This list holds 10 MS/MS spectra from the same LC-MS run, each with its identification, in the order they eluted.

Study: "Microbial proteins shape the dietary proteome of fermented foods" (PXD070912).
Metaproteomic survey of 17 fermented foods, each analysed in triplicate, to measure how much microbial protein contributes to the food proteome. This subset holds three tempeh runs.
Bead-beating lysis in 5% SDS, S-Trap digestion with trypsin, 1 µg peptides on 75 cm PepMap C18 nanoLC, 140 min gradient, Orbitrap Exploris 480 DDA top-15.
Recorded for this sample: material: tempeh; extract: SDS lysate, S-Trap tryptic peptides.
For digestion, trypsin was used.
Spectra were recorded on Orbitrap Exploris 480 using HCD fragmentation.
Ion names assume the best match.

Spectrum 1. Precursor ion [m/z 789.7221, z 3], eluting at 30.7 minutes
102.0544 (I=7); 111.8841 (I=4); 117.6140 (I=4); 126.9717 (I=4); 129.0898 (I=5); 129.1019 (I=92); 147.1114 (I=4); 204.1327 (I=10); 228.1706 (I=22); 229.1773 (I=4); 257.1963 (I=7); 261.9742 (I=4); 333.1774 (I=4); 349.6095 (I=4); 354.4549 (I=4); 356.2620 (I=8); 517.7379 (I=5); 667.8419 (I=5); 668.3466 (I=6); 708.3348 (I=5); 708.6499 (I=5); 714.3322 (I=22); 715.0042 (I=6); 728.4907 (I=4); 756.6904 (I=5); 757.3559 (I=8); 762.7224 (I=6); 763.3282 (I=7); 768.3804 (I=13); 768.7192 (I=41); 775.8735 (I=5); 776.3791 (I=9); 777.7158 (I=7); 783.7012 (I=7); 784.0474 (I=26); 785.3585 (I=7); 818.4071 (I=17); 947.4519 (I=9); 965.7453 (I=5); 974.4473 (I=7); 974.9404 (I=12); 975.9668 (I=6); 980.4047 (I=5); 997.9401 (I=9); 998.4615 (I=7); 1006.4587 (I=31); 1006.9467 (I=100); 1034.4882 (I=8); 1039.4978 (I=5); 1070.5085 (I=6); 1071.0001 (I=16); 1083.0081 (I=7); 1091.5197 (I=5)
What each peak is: y1+ +K (147.1114) | y2+ +G (204.1327) | y3+ +E (333.1774) | y9+ (818.4071) | y10+ +E (947.4519) | y11+ +S (1034.4882) | y11++ (517.7379) | y16++ (763.3282) | y20++ (1006.4587) | y21++ +K (1070.5085) | b2+ +VK (228.1706) | b3+ +K (356.2620) | b6+ +PFK (728.4907) | y1-H2O+ (129.1019) | y20-NH3++ (997.9401) | p-NH3+++ (784.0474) | immonium E (102.0544)
Sequences that fit:
#1 VKKPFKNTM(+15.99)GGESEGGGGKEEGK: strong
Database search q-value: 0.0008
Measured neutral mass: 2366.144 Da

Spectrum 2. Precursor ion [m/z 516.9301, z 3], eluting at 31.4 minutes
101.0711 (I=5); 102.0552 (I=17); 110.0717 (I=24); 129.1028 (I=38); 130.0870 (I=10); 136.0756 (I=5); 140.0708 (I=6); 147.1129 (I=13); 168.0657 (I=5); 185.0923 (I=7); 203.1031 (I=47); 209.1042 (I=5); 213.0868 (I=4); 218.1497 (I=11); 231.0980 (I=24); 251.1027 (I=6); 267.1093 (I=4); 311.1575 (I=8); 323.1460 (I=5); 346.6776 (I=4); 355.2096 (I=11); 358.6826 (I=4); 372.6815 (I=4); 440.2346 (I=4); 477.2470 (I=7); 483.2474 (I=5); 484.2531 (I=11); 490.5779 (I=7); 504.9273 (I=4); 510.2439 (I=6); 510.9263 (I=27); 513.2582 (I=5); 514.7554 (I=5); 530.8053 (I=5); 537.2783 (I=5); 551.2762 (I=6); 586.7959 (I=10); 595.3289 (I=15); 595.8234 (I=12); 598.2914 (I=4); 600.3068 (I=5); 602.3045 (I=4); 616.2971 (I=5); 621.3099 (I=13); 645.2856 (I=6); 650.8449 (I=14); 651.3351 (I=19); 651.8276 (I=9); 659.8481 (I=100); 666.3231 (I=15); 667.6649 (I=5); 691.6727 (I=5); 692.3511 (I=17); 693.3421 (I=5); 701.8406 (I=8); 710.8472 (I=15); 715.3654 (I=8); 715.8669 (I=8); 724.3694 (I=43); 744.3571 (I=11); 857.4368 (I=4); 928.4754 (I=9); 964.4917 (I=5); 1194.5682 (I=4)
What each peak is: y1+ +K (147.1129) | y2+ +A (218.1497) | y3+ +H (355.2096) | y4+ +E (484.2531) | y5+ +H (621.3099) | y5++ (311.1575) | y6+ +A (692.3511) | y6++ (346.6776) | y9++ +RVI (530.8053) | y10++ +E (595.3289) | y11++ +E (659.8481) | y11+++ (440.2346) | y12++ +E (724.3694) | y12+++ (483.2474) | b2+ +TE (231.0980) | b5+ +EER (645.2856) | b5++ (323.1460) | b6+ +V (744.3571) | b6++ (372.6815) | b7+ +I (857.4368) | b8+ +A (928.4754) | b10+ +HE (1194.5682) | b11++ +H (666.3231) | b12++ +A (701.8406) | y1-H2O+ (129.1028) | y1-NH3+ (130.0870) | y11-H2O++ (650.8449) | y11-NH3++ (651.3351) | y12-H2O++ (715.3654) | b2-H2O+ (213.0868) | a2+ (203.1031) | p-H2O+++ (510.9263) | int(AH) (209.1042) | int(HE) (267.1093) | immonium E (102.0552) | immonium H (110.0717) | y12-H2O++ isotope (715.8669)
Sequences that fit:
#1 TEEERVIAHEHAK: very strong
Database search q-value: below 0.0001
Measured neutral mass: 1547.768 Da

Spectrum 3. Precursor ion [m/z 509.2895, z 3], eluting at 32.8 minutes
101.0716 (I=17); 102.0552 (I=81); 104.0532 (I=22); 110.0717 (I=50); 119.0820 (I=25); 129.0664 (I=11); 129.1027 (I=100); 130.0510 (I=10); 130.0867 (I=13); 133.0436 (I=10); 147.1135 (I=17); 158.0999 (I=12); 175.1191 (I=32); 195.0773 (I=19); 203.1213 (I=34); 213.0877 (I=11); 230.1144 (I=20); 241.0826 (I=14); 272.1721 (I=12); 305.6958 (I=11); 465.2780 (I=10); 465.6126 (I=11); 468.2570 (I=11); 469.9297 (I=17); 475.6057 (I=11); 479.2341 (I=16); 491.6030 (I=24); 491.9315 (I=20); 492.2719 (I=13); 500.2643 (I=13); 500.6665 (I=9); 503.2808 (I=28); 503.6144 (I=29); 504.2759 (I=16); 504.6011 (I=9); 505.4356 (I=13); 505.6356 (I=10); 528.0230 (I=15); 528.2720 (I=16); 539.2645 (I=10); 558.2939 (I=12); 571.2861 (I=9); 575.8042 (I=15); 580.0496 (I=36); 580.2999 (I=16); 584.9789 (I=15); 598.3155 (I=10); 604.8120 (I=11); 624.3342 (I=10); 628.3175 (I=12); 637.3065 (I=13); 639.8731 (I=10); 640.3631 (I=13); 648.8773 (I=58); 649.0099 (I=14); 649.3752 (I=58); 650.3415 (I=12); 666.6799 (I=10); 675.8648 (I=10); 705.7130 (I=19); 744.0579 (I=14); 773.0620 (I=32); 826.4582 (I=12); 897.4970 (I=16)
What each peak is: y1+ +R (175.1191) | y5++ (305.6958) | y7+ +SE (826.4582) | y8+ +A (897.4970) | y12++ (648.8773) | y13+++ +Q (475.6057) | b2+ +TQ (230.1144) | y12-H2O++ (639.8731) | y12-NH3++ (640.3631) | b2-NH3+ (213.0877) | p-H2O+++ (503.2808) | p-NH3+++ (503.6144) | immonium Q (101.0716) | immonium E (102.0552) | immonium H (110.0717) | y12++ isotope (649.3752)
Sequences that fit:
#1 TQGTKIASEGLKHR: strong
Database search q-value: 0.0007
Measured neutral mass: 1524.847 Da

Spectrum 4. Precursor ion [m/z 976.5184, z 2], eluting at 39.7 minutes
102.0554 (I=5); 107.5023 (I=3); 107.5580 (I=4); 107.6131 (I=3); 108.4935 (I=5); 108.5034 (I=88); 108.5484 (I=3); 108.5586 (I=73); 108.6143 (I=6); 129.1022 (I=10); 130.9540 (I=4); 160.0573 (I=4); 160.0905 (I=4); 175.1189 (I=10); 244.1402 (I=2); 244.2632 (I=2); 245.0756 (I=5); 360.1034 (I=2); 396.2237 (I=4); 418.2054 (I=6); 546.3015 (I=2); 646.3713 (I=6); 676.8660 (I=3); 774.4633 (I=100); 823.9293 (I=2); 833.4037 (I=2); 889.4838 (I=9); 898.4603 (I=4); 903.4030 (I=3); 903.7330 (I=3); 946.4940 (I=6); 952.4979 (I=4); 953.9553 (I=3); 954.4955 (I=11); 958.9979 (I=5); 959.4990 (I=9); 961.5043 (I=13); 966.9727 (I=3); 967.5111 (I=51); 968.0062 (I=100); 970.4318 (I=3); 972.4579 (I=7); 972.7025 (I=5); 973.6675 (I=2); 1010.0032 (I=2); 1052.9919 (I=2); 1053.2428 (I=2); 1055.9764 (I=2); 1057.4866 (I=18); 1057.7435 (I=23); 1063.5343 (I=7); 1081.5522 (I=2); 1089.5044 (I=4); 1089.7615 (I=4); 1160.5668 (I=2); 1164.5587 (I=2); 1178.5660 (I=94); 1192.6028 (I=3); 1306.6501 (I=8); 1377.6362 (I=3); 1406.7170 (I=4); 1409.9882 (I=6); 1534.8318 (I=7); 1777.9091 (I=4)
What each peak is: y1+ +R (175.1189) | y5+ (646.3713) | y6+ +K (774.4633) | y7+ +D (889.4838) | y10+ +SSE (1192.6028) | y12+ +TI (1406.7170) | y13+ +K (1534.8318) | b4+ (418.2054) | b5+ +K (546.3015) | b10+ (1063.5343) | b11+ +D (1178.5660) | b12+ +K (1306.6501) | b16+ (1777.9091) | b11-H2O+ (1160.5668) | p-H2O++ (967.5111) | p-NH3++ (968.0062) | int(SR) (244.1402) | int(ED) (245.0756) | immonium E (102.0554)
Sequences that fit:
#1 SSSRKTISSEDKPFNLR: strong
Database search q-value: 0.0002
Measured neutral mass: 1951.022 Da

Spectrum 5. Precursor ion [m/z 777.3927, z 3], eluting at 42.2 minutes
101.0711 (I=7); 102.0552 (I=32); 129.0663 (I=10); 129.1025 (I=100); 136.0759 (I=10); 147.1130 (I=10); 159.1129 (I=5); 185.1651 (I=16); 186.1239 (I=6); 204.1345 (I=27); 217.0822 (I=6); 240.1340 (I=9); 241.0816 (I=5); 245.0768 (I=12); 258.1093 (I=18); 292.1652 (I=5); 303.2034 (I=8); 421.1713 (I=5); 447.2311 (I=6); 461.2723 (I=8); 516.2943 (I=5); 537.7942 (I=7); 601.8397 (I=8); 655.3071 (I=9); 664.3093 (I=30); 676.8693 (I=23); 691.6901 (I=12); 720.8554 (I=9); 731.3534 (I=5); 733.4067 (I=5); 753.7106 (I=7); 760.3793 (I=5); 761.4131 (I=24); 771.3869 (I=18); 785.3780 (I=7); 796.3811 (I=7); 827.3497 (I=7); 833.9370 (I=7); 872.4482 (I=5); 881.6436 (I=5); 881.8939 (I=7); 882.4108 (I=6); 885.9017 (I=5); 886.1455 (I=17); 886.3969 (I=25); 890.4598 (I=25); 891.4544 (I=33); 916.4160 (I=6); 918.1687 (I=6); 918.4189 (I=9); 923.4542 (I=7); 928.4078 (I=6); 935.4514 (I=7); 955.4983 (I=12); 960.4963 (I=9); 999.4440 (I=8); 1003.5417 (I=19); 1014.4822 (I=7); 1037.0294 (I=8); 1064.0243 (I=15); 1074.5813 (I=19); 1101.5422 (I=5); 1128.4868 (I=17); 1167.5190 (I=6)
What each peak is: y1+ +K (147.1130) | y2+ +G (204.1345) | y3+ +V (303.2034) | y5+ +SA (461.2723) | y8+ +GKD (761.4131) | y9+ +E (890.4598) | y10+ +I (1003.5417) | y11+ +A (1074.5813) | y11++ (537.7942) | y12++ +K (601.8397) | y16++ (833.9370) | y17++ +D (891.4544) | y18++ +K (955.4983) | y19++ +Y (1037.0294) | y19+++ (691.6901) | y20++ +E (1101.5422) | y21+++ +G (753.7106) | b2+ +AG (129.0663) | b3+ +E (258.1093) | b4+ +Y (421.1713) | b8+ (928.4078) | b9+ +A (999.4440) | b10+ +E (1128.4868) | b12++ +KA (664.3093) | b13++ +I (720.8554) | b14++ +E (785.3780) | b17++ +GKD (935.4514) | b19++ +SA (1014.4822) | b20++ +V (1064.0243) | y1-H2O+ (129.1025) | y2-H2O+ (186.1239) | y9-H2O+ (872.4482) | b12-H2O++ (655.3071) | a2+ (101.0711) | p-H2O+++ (771.3869) | int(YK) (292.1652) | immonium E (102.0552) | immonium Y (136.0759)
Sequences that fit:
#1 AGEYKDYTAEKAIEGKDSAVGK: very strong
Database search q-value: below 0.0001
Measured neutral mass: 2329.156 Da

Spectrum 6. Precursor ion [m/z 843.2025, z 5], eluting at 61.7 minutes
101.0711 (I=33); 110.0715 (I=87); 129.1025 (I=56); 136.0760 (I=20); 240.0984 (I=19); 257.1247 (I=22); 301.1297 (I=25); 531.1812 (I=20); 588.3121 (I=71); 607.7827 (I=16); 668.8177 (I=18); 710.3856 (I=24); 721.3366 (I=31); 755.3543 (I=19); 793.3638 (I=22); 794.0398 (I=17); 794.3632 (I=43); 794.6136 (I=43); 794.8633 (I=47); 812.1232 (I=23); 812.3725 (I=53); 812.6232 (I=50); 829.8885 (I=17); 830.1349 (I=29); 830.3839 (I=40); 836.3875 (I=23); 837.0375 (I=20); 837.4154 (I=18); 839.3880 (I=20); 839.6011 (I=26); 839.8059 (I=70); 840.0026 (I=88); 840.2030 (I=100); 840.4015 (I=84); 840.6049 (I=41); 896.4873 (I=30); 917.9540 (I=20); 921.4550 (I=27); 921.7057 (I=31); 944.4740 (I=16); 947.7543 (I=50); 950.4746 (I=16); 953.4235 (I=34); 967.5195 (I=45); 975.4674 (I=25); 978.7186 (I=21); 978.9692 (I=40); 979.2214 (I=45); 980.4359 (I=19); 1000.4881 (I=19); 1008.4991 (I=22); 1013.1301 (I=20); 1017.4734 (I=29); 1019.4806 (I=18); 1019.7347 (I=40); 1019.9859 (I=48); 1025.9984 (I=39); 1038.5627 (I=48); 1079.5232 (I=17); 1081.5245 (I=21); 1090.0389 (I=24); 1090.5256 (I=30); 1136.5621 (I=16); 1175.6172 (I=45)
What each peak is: y6+ (710.3856) | y8+ +SV (896.4873) | y9+ +A (967.5195) | y10+ +A (1038.5627) | y11+ +H (1175.6172) | y11++ (588.3121) | y17++ (917.9540) | y18++ +D (975.4674) | y19++ +T (1025.9984) | y20++ +Q (1090.0389) | b2+ +HY (301.1297) | b4+ +DD (531.1812) | b10++ (607.7827) | b16++ (953.4235) | b17++ +K (1017.4734) | b18+++ +Q (721.3366) | b20+++ +TD (793.3638) | b21+++ +E (836.3875) | b24+++ +YGN (947.7543) | b26+++ +PV (1013.1301) | b9-H2O+ (1081.5245) | p-H2O^5 (839.6011) | p-NH3^5 (839.8059) | immonium Q (101.0711) | immonium H (110.0715) | immonium Y (136.0760) | p-NH3^5 isotope (840.0026) | p-NH3^5 2nd isotope (840.2030) | p-NH3^5 3rd isotope (840.4015)
Sequences that fit:
#1 HYDDQGRKVDEYGNVEKQTDEYGNPVHAASVTYVATR: strong
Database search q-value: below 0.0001
Measured neutral mass: 4210.976 Da

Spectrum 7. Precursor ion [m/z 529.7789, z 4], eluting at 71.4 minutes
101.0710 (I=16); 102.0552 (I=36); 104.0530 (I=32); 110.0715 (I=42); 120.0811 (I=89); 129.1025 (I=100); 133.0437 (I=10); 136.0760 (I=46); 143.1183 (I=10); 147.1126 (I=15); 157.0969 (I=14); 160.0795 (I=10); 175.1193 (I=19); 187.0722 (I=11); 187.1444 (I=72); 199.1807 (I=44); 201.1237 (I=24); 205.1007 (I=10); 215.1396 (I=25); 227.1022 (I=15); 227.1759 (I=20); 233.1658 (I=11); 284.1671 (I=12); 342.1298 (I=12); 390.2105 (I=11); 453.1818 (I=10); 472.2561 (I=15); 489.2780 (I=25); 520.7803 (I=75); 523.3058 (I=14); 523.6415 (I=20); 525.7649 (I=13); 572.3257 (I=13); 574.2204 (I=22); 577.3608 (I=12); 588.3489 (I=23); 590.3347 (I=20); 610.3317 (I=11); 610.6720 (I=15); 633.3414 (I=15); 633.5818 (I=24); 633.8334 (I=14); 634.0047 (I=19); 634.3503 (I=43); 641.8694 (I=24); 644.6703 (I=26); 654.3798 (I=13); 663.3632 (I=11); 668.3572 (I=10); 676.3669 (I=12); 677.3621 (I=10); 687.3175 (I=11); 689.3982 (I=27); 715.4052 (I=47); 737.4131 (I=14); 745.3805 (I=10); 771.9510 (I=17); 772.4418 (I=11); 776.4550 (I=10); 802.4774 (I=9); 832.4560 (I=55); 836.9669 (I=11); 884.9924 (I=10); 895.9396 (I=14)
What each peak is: y1+ +K (147.1126) | y2+ +H (284.1671) | y10++ (641.8694) | y11++ +F (715.4052) | y12++ +I (771.9510) | y14++ +PE (884.9924) | y14+++ (590.3347) | b5+ (574.2204) | y1-H2O+ (129.1025) | a2+ (205.1007) | int(DPE) (342.1298) | immonium Q (101.0710) | immonium E (102.0552) | immonium M (104.0530) | immonium H (110.0715) | immonium F (120.0811) | immonium Y (136.0760)
Sequences that fit:
#1 MTDPEIFEQRYPVILHK: strong
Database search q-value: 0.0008
Measured neutral mass: 2115.086 Da

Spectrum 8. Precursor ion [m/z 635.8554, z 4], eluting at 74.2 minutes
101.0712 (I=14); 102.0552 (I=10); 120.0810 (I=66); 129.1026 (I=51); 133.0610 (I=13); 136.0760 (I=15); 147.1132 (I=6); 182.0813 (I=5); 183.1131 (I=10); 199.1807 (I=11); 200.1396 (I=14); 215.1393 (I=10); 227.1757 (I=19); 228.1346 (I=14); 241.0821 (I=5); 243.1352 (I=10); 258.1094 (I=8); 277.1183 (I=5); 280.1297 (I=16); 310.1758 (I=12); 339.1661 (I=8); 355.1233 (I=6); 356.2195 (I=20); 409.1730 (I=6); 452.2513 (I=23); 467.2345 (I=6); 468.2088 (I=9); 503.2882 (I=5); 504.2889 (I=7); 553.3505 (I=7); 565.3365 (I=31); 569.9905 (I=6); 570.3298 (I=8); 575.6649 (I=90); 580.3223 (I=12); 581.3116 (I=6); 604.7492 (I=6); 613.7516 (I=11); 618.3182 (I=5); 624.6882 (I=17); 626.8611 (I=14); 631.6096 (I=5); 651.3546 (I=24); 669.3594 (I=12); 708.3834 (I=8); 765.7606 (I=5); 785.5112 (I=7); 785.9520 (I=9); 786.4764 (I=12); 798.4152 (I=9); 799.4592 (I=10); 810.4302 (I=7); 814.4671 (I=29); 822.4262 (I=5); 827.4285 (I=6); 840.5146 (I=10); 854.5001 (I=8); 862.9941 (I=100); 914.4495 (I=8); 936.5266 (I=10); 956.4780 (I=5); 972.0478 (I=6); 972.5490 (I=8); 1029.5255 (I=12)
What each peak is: y13++ (785.9520) | y14++ +G (814.4671) | y15++ +P (862.9941) | y15+++ (575.6649) | y16++ +F (936.5266) | y16+++ (624.6882) | y17++ +A (972.0478) | b2+ +QV (228.1346) | b6+ (669.3594) | b3-NH3+ (339.1661) | b4-NH3+ (468.2088) | b7-H2O+ (798.4152) | a1+ (101.0712) | a2+ (200.1396) | int(LL-CO) (199.1807) | int(EL-CO) (215.1393) | int(LL) (227.1757) | int(EL) (243.1352) | int(QE) (258.1094) | immonium E (102.0552) | immonium F (120.0810) | y17++ isotope (972.5490)
Sequences that fit:
#1 QVQELAFPGSAQDVERLLKKQR: strong
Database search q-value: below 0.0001
Measured neutral mass: 2539.392 Da

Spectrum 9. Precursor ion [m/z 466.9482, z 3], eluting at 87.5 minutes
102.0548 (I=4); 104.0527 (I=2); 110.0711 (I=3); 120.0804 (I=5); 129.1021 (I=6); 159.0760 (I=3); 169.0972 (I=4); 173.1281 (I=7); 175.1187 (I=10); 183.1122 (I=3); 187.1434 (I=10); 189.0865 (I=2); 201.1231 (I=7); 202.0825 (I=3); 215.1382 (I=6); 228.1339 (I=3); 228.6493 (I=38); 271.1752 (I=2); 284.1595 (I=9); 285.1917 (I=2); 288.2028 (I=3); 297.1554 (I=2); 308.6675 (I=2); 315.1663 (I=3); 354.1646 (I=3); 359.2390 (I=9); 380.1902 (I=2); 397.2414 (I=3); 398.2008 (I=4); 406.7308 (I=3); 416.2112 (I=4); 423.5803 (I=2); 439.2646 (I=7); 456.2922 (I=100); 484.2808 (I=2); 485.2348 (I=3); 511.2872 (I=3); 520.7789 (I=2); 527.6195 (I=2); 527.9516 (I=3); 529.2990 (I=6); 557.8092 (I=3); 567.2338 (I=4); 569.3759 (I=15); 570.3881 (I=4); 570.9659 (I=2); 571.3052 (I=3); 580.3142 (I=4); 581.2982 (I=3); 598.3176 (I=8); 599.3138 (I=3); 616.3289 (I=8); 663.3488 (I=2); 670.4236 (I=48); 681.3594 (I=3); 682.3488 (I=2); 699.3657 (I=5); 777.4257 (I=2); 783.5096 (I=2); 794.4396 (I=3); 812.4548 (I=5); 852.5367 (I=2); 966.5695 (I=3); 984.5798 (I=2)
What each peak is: y1+ +R (175.1187) | y2+ +L (288.2028) | y3+ +A (359.2390) | y4+ +P (456.2922) | y4++ (228.6493) | y5+ +L (569.3759) | y5++ (285.1917) | y6+ +T (670.4236) | y7+ +L (783.5096) | y9+ +NS (984.5798) | b2+ +IS (201.1231) | b5+ +TLN (529.2990) | b6+ +S (616.3289) | y2-NH3+ (271.1752) | y4-NH3+ (439.2646) | y8-H2O+ (852.5367) | y9-H2O+ (966.5695) | y9-NH3++ (484.2808) | b2-H2O+ (183.1122) | b3-H2O+ (284.1595) | b4-H2O+ (397.2414) | b5-H2O+ (511.2872) | b6-H2O+ (598.3176) | b8-H2O+ (812.4548) | a2+ (173.1281) | int(PA) (169.0972) | int(TL-CO) (187.1434) | int(ST) (189.0865) | int(NS) (202.0825) | int(TL) (215.1382) | int(LN) (228.1339) | int(LNS-H2O) (297.1554) | int(LNS) (315.1663) | int(STLN) (416.2112)
Sequences that fit:
#1 ISTLNSLTLPALR: very strong
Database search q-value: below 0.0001
Measured neutral mass: 1397.823 Da

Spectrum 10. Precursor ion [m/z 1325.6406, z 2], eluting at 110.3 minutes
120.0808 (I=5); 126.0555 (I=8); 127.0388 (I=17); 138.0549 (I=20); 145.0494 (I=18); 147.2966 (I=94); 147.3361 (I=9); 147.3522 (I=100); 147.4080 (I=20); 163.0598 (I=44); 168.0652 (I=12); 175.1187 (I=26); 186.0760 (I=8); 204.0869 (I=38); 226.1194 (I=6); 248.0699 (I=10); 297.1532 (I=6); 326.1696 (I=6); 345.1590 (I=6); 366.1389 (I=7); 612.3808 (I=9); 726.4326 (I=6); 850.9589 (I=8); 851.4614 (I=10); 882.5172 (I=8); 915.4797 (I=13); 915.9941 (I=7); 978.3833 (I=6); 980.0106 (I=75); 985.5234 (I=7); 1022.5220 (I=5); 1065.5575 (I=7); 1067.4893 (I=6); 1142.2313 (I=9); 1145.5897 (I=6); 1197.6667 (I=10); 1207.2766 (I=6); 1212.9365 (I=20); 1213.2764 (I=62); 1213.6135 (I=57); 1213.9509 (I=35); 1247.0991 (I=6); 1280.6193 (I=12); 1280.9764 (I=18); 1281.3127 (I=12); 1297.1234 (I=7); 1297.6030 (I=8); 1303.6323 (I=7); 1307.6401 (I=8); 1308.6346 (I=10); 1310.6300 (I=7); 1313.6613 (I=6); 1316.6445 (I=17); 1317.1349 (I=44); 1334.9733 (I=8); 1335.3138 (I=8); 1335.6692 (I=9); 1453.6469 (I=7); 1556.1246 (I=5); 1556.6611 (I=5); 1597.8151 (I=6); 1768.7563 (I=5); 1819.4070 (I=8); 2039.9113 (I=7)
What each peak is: y1+ +R (175.1187) | y5+ (612.3808) | y6+ +N (726.4326) | y8+ +GV (882.5172) | y11+ +MLA (1197.6667) | y15++ (850.9589) | y16++ +E (915.4797) | y17++ +E (980.0106) | b3+ +SAW (345.1590) | b15+ (1768.7563) | p-H2O++ (1316.6445) | p-NH3++ (1317.1349) | immonium F (120.0808) | y15++ isotope (851.4614)
Sequences that fit:
#1 SAWMTDEEFAREMLAGVNPNLIR: strong
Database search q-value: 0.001
Measured neutral mass: 2649.267 Da